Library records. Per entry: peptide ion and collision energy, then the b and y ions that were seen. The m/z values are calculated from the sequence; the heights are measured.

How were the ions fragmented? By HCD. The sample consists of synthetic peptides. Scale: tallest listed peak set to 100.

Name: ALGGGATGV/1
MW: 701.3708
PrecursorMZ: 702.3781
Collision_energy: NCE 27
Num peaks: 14
175.108 6 y2
185.128 7 b2
242.150 4 b3
276.155 48 y3
299.171 8 b4
347.193 13 y4
356.193 34 b5
404.214 12 y5
427.230 100 b6
461.235 15 y6
518.257 72 y7
528.278 79 b7
585.299 32 b8
631.341 11 y8

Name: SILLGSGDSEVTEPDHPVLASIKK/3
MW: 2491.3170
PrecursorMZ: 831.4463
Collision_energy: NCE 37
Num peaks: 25
147.113 6 y1
201.123 100 b2
275.208 14 y2
314.207 43 b3
388.292 3 y3
427.292 1 b4
475.324 7 y4
496.816 2 y9++
546.361 8 y5
602.856 6 y11++
659.445 7 y6
717.901 4 y13++
758.513 2 y7
767.435 3 y14++
831.957 2 y15++
855.566 24 y8
875.473 3 y16++
961.497 3 y18++
992.625 11 y9
1033.524 3 y20++
1107.652 1 y10
1204.705 26 y11
1333.747 4 y12
1434.795 11 y13
1533.864 3 y14

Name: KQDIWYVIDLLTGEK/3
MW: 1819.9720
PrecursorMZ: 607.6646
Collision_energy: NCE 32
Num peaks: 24
147.113 8 y1
257.161 2 b2
276.155 4 y2
333.177 24 y3
336.179 6 b5++
372.188 7 b3
417.711 5 b6++
434.225 47 y4
444.755 2 y8++
467.245 4 b7++
485.272 15 b4
523.787 1 b8++
547.309 35 y5
660.393 39 y6
671.351 48 b5
775.420 100 y7
834.414 79 b6
888.504 87 y8
933.483 48 b7
987.572 24 y9
1046.567 2 b8
1150.635 5 y10
1161.594 9 b9
1274.678 3 b10